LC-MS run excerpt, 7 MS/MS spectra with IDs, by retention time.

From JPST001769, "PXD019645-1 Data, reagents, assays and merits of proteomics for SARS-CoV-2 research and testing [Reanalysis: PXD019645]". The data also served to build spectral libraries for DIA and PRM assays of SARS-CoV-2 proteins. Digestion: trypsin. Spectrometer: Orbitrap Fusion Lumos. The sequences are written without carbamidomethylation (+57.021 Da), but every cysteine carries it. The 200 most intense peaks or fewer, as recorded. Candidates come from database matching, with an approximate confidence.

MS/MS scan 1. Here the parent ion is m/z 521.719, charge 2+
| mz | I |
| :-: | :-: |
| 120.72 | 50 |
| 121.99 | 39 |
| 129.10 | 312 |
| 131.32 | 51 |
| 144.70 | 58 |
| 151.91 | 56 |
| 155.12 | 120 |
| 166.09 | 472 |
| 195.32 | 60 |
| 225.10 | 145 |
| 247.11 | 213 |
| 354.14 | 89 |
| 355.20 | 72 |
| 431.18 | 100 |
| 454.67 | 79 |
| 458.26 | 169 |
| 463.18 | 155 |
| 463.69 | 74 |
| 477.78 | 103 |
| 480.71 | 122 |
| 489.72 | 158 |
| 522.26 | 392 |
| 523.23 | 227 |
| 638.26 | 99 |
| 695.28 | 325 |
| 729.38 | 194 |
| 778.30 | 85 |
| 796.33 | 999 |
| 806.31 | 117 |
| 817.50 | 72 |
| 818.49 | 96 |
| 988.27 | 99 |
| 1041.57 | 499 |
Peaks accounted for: b2 (247.11), y8-H2O++ (463.18), precursor-CH4SO++ (489.72), y5 (638.26), y6 (695.28), y7-H2O (778.30), y7 (796.33)
Best hit: VM(+15.99)TGDSCTR [90%]

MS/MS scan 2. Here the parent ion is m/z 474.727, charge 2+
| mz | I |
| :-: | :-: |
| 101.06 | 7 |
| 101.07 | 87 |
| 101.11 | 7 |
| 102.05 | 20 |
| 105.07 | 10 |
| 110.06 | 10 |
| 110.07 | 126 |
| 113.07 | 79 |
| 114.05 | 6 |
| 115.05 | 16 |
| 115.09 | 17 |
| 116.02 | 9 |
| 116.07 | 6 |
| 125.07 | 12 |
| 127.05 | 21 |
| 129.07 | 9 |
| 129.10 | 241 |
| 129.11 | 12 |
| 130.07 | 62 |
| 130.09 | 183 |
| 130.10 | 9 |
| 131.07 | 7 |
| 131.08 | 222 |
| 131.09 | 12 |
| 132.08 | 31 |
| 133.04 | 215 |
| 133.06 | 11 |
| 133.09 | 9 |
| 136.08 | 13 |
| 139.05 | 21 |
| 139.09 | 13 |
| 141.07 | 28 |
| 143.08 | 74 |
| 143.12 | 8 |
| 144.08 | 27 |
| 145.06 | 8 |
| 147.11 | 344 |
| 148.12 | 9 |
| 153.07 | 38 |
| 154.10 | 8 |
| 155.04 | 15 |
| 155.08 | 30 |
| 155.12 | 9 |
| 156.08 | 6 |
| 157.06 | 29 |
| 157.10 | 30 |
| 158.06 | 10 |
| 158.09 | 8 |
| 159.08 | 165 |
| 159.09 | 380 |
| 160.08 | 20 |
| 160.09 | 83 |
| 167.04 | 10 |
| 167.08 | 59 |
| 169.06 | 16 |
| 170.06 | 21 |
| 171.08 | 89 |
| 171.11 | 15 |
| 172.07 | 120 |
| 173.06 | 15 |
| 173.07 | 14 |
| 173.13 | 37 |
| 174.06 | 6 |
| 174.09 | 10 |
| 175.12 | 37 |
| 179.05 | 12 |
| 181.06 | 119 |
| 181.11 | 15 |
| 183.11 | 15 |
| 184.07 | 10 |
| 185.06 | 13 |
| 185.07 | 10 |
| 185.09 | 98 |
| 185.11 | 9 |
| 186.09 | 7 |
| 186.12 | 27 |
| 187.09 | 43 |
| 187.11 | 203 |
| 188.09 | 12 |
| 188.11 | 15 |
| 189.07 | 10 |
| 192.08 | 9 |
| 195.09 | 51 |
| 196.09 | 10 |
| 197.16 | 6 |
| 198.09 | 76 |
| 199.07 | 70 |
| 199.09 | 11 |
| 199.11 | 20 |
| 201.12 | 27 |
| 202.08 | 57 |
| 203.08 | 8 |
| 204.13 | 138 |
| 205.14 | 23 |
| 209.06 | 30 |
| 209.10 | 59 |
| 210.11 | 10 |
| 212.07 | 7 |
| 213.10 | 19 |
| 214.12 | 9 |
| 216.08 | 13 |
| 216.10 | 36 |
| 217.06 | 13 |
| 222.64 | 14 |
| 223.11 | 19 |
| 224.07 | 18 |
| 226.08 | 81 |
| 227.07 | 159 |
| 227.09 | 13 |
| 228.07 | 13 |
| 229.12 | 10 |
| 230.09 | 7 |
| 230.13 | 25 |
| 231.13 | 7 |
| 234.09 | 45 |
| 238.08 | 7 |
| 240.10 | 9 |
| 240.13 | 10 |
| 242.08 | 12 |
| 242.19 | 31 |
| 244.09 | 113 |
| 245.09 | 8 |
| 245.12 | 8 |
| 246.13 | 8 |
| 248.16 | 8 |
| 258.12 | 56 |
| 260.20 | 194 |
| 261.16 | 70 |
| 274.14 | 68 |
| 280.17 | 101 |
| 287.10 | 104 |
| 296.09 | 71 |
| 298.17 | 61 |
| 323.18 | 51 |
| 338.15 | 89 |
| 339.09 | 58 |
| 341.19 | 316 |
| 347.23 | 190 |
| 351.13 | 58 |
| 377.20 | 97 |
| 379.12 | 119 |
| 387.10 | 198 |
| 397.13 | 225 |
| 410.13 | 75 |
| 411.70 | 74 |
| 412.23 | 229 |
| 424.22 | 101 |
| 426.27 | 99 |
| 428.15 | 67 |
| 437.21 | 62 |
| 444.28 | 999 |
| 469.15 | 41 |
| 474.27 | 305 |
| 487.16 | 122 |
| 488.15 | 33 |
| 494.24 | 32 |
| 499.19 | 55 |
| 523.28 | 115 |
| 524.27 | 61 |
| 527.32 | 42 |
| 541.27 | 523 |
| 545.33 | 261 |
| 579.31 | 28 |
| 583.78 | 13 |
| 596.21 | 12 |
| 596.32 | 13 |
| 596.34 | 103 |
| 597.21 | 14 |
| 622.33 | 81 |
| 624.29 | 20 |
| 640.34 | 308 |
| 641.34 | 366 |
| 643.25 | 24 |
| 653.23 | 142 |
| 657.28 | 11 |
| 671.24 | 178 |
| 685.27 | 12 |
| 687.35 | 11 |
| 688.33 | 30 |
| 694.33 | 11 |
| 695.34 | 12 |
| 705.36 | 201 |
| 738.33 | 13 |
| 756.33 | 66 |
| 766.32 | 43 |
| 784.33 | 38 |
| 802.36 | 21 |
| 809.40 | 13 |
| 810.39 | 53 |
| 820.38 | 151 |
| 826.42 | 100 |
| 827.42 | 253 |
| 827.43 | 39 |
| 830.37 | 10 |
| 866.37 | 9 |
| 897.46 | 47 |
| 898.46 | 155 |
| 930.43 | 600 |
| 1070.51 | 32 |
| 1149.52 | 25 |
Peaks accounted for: a1 (101.07), K immonium (101.11), y1-H2O (129.10), y1-NH3 (130.09), C(cam) immonium (133.04), y1 (147.11), y1 13C (148.12), a2 (216.10), y4++ (222.64), b2-H2O (226.08), b2-NH3 (227.07), y2-H2O (242.19), b2 (244.09), b2 13C (245.09), y2 (260.20), int PSL-H2O (280.17), int PSL (298.17), y3 (347.23), b3-NH3 (387.10), y4-H2O (426.27), y4 (444.28), b4-H2O (487.16), y5-H2O (527.32), y5 (545.33), b6-H2O (671.24), y6-H2O (687.35), y6-NH3 (688.33), y6 (705.36), b7-H2O (784.33), y7 (820.38)
Best hit: QDCTPSLK [99%]

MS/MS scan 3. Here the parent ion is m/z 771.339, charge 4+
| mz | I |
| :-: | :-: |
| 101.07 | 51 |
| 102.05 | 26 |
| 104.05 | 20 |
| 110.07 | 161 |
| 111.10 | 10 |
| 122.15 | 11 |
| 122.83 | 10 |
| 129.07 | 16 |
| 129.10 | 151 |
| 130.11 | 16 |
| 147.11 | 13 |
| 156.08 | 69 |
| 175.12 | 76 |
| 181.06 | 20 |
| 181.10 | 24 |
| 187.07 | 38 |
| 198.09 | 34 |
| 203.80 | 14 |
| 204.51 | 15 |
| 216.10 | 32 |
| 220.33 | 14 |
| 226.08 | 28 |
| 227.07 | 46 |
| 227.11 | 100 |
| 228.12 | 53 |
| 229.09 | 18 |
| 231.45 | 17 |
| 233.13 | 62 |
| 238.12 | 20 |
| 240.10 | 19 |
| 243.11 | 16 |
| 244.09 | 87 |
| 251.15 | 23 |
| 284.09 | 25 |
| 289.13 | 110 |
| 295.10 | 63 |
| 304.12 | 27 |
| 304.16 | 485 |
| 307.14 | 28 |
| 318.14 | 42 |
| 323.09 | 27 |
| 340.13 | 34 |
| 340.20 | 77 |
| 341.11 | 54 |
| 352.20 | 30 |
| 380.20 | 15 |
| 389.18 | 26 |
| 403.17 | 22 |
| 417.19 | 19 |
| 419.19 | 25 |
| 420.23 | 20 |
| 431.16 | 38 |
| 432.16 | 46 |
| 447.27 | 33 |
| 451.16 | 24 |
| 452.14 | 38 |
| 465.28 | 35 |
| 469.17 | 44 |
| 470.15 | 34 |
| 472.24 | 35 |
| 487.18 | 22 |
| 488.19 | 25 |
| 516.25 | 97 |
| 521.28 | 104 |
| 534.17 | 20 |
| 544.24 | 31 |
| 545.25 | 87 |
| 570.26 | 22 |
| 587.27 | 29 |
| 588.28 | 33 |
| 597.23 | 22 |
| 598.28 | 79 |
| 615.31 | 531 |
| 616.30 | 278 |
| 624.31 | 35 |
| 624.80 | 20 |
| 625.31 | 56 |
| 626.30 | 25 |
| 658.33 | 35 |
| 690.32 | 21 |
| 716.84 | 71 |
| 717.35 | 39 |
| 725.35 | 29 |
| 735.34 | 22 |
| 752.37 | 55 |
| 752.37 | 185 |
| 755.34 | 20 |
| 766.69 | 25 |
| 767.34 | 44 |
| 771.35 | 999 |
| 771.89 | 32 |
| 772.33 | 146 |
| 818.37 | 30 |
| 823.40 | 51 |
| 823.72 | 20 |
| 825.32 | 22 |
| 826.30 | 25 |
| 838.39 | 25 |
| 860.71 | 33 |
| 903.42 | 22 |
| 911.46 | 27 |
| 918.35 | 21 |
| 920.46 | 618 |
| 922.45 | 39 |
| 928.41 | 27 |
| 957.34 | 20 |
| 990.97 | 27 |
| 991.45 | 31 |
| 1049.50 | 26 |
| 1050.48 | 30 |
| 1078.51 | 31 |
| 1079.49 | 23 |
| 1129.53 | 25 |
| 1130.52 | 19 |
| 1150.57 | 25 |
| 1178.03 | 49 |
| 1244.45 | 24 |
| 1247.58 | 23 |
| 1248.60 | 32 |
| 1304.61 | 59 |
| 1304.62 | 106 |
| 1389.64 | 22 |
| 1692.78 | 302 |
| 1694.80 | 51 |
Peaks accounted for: a1 (101.07), E immonium (102.05), M immonium (104.05), H immonium (110.07), int GA (129.07), y1 (175.12), int GE (187.07), a2 (216.10), b2-H2O (226.08), b2-NH3 (227.07), int NGG (229.09), b2 (244.09), b3-NH3 (284.09), int CK (289.13), y2 (304.16), int PYG (318.14), b4-H2O (340.13), b4-NH3 (341.11), int PYGA (389.18), y3 (419.19), b5-H2O (469.17), b5-NH3 (470.15), b5 (487.18), y9-H2O++ (516.25), b6-H2O (597.23), y5-NH3 (598.28), y5 (615.31), y11++ (624.31), y14++ (716.84), y14++ 13C (717.35), y6-NH3 (735.34), y6 (752.37), y7 (823.40), b9-H2O (825.32), b9-NH3 (826.30), y16-NH3++ (838.39), y8-NH3 (903.42), y8 (920.46), b10-NH3 (957.34), y18++ (990.97), y9 (1049.50), b12-H2O (1244.45), y11 (1247.58), y12 (1304.62), y16 (1692.78)
Best hit: QDGGEQNGGMQCKPYGAGPTEPAHPVDER [99%]

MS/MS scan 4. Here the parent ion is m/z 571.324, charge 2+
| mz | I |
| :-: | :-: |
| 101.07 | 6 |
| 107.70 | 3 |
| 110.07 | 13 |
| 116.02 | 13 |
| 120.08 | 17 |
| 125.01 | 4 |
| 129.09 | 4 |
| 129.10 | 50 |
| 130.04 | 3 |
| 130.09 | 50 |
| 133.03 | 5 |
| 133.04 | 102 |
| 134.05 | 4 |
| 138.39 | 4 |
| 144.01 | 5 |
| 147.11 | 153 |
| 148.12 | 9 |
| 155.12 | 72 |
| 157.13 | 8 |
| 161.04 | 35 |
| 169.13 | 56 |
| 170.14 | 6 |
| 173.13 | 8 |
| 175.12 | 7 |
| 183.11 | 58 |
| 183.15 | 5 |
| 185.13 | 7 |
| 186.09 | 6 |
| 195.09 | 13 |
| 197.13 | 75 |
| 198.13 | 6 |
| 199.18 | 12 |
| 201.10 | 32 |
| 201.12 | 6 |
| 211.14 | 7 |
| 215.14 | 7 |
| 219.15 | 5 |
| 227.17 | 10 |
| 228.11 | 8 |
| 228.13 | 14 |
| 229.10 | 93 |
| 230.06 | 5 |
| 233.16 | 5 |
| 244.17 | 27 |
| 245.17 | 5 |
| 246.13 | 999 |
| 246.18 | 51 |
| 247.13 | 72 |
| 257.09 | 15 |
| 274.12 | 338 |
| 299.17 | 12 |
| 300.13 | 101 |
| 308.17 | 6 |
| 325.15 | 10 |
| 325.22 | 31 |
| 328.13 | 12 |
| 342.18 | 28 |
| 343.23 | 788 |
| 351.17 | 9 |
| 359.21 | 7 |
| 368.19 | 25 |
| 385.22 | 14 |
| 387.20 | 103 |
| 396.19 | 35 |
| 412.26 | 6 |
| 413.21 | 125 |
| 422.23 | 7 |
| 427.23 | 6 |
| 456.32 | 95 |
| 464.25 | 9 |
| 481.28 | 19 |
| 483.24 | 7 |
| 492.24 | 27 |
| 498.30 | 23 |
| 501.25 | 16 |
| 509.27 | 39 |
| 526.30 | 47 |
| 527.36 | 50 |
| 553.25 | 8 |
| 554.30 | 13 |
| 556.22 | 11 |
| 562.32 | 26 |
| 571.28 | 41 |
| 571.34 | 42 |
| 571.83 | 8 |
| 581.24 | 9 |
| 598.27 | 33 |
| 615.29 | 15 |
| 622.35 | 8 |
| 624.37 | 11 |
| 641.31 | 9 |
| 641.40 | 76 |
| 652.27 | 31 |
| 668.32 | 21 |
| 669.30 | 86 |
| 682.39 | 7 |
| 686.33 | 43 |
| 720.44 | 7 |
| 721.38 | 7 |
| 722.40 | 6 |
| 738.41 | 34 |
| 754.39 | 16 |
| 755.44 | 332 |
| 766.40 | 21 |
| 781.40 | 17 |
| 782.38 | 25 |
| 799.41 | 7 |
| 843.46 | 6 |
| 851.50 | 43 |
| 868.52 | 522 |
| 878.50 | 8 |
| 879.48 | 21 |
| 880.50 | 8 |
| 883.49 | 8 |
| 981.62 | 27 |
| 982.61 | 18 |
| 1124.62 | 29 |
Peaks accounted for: y1-H2O (129.10), y1-NH3 (130.09), a1 (133.04), a1 13C (134.05), y1 (147.11), y1 13C (148.12), int AL-CO (157.13), int PV-CO (169.13), int PV-CO 13C (170.14), int LP-CO (183.15), int AL (185.13), int NA (186.09), int PV (197.13), int PV 13C (198.13), int LL-CO (199.18), int LP (211.14), int LL (227.17), int LN (228.13), a2 (246.13), y2 (246.18), a2 13C (247.13), b2 (274.12), int NAL (299.17), int NNA (300.13), y3-H2O (325.22), int LNN (342.18), y3 (343.23), a3 (359.21), b3 (387.20), int LNNA (413.21), y4 (456.32), b4-H2O (483.24), b4 (501.25), y5 (527.36), precursor-H2O++ (562.32), b5-NH3 (598.27), b5 (615.29), y6-NH3 (624.37), y6 (641.40), b6-H2O (668.32), b6-NH3 (669.30), b6 (686.33), y7-NH3 (738.41), y7 (755.44), b7-H2O (781.40), b7-NH3 (782.38), b7 (799.41), y8-NH3 (851.50), y8 (868.52), y9 (981.62)
Best hit: CLLNNALPVK [99%]

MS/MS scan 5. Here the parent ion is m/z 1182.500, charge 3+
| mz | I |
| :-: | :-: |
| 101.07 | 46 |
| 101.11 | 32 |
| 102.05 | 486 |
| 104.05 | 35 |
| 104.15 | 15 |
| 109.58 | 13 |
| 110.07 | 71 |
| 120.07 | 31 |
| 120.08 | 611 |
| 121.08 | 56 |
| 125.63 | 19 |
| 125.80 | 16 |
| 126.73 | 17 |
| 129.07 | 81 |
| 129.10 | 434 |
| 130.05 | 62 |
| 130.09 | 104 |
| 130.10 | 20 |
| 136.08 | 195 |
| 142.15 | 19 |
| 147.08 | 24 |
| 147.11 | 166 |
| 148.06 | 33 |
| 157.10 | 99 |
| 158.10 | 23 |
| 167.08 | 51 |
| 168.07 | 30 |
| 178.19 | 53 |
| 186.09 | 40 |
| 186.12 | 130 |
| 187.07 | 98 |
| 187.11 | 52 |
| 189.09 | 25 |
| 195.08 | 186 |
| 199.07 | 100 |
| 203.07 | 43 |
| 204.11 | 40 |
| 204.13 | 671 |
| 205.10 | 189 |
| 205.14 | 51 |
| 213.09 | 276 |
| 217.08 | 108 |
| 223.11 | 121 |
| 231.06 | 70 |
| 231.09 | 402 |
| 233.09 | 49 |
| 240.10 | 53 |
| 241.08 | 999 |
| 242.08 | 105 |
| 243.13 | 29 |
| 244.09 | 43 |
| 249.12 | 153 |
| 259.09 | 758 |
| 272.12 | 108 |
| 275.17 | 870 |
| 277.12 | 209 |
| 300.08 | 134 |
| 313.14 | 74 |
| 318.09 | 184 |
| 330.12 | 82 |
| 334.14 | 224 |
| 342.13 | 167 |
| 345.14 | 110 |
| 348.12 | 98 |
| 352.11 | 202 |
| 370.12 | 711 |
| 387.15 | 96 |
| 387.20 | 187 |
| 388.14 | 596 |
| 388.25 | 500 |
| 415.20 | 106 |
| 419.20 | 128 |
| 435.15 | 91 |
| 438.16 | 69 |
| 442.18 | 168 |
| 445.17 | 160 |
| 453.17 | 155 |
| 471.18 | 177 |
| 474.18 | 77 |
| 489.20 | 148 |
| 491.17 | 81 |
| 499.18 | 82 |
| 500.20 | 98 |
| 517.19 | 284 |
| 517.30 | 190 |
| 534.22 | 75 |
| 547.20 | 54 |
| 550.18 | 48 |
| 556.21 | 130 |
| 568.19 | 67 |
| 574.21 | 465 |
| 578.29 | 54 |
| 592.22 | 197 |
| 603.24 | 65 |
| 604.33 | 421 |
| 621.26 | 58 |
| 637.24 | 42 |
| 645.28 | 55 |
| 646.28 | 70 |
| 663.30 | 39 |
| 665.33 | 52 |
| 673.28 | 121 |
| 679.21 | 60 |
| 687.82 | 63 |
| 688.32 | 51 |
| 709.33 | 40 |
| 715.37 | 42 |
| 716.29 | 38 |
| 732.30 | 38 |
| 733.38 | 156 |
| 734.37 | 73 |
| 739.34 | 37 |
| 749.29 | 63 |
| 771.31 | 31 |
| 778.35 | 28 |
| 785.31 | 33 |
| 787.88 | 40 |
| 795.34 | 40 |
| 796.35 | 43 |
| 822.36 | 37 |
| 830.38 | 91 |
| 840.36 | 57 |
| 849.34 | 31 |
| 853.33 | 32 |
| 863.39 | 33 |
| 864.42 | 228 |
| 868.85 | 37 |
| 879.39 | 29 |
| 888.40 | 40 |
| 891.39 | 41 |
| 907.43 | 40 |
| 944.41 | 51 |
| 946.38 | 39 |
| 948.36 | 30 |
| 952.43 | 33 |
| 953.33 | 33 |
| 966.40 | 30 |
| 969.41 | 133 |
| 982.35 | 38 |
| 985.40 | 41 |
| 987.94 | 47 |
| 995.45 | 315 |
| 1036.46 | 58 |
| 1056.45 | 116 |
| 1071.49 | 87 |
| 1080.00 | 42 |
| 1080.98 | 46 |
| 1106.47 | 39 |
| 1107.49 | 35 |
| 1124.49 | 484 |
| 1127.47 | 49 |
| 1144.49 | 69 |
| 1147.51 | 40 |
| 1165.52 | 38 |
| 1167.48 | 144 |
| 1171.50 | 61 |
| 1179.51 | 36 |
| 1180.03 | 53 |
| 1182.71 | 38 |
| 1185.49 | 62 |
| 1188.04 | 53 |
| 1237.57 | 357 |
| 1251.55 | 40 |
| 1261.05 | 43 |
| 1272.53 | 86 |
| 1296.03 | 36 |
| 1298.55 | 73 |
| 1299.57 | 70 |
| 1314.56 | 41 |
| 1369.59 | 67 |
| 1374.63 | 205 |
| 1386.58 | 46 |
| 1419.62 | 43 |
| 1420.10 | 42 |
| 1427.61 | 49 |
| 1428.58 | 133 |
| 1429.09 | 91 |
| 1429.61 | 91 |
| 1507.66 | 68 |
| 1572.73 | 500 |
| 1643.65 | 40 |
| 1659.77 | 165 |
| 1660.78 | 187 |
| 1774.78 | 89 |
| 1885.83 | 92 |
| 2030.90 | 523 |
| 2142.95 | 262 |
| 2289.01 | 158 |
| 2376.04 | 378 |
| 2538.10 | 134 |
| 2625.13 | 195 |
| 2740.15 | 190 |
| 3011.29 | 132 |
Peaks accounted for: Q immonium (101.07), K immonium (101.11), a1 (102.05), M immonium (104.05), H immonium (110.07), F immonium (120.08), F immonium 13C (121.08), int GA (129.07), y1-H2O (129.10), y1-NH3 (130.09), y1-H2O 13C (130.10), Y immonium (136.08), y1 (147.11), int GV (157.10), int GV 13C (158.10), int QG (186.09), y2-H2O (186.12), y2-NH3 (187.11), int SE-CO (189.09), int SE-H2O (199.07), int DS (203.07), y2 (204.13), int FG (205.10), y2 13C (205.14), int SE (217.08), int DD (231.06), a2 (231.09), b2-H2O (241.08), b2-H2O 13C (242.08), int LE (243.13), int QD (244.09), int EF-CO (249.12), b2 (259.09), int GVD (272.12), y3 (275.17), int EF (277.12), int DDS-H2O (300.08), int DDS (318.09), int EFG (334.14), int SEQ (345.14), int MES (348.12), b3-H2O (370.12), int GVDD (387.15), b3 (388.14), y4 (388.25), b4-H2O (517.19), y5 (517.30), b5-H2O (574.21), int PTHLE (578.29), b5 (592.22), y6 (604.33), b6-H2O (673.28), y12++ (687.82), int PTHLEM (709.33), y7-H2O (715.37), y7 (733.38), y14-NH3++ (778.35), y15++ (830.38), y8 (864.42), y16-NH3++ (879.39), y9 (995.45), y20-NH3++ (1071.49), y20++ (1080.00), y10-H2O (1106.47), y10 (1124.49), y21++ (1144.49), y22-NH3++ (1179.51), y22++ (1188.04), y11 (1237.57), y23-NH3++ (1261.05), y12 (1374.63), y14 (1572.73), b15 (1643.65), y15 (1659.77), y15 13C (1660.78), y16 (1774.78), y17-NH3 (1885.83), y19 (2030.90), y23 (2538.10), y24 (2625.13), y25 (2740.15), y28 (3011.29)
Best hit: EEEFGVDDSYSEQGAQDSPTHLEMMESELAGK [99%]

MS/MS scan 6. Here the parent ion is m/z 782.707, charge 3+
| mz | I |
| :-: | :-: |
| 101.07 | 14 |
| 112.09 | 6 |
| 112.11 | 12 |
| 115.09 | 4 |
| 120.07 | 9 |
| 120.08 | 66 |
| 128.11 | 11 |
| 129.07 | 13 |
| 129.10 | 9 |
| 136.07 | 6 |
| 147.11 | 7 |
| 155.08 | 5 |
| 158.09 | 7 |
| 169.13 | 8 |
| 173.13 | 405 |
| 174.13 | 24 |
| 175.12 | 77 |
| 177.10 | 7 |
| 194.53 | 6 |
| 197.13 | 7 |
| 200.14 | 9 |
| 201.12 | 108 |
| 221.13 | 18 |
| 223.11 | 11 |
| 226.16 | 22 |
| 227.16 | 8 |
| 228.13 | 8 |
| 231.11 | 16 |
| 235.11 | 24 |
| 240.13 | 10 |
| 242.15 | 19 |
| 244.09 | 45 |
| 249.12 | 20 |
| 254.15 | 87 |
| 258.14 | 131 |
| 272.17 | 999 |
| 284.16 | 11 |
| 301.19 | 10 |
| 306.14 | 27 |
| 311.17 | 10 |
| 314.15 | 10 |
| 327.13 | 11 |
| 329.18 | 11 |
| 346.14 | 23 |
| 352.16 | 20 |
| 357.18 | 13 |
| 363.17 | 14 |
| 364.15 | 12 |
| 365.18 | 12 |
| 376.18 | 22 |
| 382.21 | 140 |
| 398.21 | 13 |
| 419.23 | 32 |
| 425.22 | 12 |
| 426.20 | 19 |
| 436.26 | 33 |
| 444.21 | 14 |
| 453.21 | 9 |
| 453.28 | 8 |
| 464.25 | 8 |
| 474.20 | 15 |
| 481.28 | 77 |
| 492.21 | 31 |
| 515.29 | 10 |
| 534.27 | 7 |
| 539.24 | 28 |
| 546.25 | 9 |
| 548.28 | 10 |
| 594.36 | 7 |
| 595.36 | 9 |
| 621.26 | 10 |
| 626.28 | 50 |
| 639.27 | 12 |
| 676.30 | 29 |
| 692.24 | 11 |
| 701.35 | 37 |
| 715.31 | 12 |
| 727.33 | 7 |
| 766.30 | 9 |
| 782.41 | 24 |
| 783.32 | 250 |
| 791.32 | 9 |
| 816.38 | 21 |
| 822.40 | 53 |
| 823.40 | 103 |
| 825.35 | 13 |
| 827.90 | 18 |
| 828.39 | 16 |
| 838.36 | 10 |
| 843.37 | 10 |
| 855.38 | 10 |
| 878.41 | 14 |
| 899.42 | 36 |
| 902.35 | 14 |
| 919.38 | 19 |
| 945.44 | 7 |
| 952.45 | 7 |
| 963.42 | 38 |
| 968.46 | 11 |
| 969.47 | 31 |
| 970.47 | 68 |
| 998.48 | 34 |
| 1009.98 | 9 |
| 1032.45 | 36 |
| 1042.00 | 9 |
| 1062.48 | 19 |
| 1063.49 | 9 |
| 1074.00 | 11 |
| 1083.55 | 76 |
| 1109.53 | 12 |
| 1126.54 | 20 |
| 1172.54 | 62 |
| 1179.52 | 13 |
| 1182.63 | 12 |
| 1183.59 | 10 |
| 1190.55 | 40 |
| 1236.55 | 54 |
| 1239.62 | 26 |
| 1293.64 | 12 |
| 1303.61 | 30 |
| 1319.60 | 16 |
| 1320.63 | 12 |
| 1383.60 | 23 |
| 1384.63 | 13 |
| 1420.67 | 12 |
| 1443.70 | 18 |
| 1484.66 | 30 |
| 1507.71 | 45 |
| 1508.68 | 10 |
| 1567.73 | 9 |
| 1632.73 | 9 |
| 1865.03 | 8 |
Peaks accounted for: Q immonium (101.07), R-NH3 immonium (112.09), F immonium (120.08), int GA (129.07), y1-NH3 (158.09), a2 (173.13), a2 13C (174.13), y1 (175.12), int QV-CO (200.14), b2 (201.12), int FT-CO (221.13), int QV (228.13), int FT-H2O (231.11), b3-H2O (240.13), int IQ (242.15), int GAD (244.09), int FT (249.12), b3 (258.14), y2 (272.17), a4 (301.19), int TFG (306.14), b4-H2O (311.17), y5-NH3++ (314.15), b4 (329.18), int DFT-H2O (346.14), int FGF (352.16), int LGAD (357.18), int DFT (364.15), b5-H2O (426.20), b5 (444.21), int FTFG (453.21), y4 (515.29), y6 (701.35), y7 (816.38), y14++ (827.90), y14++ 13C (828.39), y15++ (878.41), y8-CH4SO (899.42), y8 (963.42), y9-CH4SO (998.48), y9 (1062.48), y10-CH4SO (1126.54), y10-H2O (1172.54), y10 (1190.55), y11 (1303.61), y13 (1507.71)
Best hit: SLGADFTFGFIQVM(+15.99)DGEKDPR [99%]

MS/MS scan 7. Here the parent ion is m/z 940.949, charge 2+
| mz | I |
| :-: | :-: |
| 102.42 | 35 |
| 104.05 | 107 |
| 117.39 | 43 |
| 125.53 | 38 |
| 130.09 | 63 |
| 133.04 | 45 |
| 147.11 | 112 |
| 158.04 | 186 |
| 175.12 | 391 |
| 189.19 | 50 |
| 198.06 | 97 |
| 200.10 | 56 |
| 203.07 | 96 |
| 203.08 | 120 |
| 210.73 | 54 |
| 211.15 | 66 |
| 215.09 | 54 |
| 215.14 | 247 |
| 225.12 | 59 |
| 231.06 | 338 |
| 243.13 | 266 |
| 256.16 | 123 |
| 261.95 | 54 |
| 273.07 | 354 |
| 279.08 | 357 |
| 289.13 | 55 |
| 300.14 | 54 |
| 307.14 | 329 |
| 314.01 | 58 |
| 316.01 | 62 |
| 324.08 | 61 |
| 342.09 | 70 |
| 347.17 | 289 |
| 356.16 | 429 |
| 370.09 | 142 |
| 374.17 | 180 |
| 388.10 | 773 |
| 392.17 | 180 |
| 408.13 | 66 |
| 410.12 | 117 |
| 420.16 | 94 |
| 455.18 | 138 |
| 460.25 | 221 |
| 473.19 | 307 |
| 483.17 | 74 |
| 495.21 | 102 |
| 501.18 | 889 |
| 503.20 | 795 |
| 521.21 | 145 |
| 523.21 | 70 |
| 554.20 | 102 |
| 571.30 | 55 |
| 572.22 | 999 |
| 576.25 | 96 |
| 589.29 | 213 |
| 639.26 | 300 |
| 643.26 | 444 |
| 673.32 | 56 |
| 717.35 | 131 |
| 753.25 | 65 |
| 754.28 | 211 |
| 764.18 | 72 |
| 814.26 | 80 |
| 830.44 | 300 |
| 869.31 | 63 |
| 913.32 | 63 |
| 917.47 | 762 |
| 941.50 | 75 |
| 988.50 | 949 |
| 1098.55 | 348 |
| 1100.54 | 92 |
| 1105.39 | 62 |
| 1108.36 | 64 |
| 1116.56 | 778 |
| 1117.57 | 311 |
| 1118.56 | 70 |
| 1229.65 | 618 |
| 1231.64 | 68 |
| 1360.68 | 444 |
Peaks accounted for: M immonium (104.05), y1 (175.12), int QA (200.10), a2 (215.14), b2-H2O (225.12), b2 (243.13), int MM(+15.99) (279.08), y3 (347.17), b3-H2O (356.16), b3 (374.17), int LMM(+15.99) (392.17), int MM(+15.99)M (410.12), y4 (460.25), b4-H2O (503.20), b4 (521.21), int LMM(+15.99)M (523.21), y5 (589.29), y6 (717.35), y7 (830.44), y8 (917.47), y9 (988.50), y10-H2O (1098.55), y10 (1116.56), y11 (1229.65), y12 (1360.68)
Best hit: ELMM(+15.99)MLQASLQEIGDR [99%]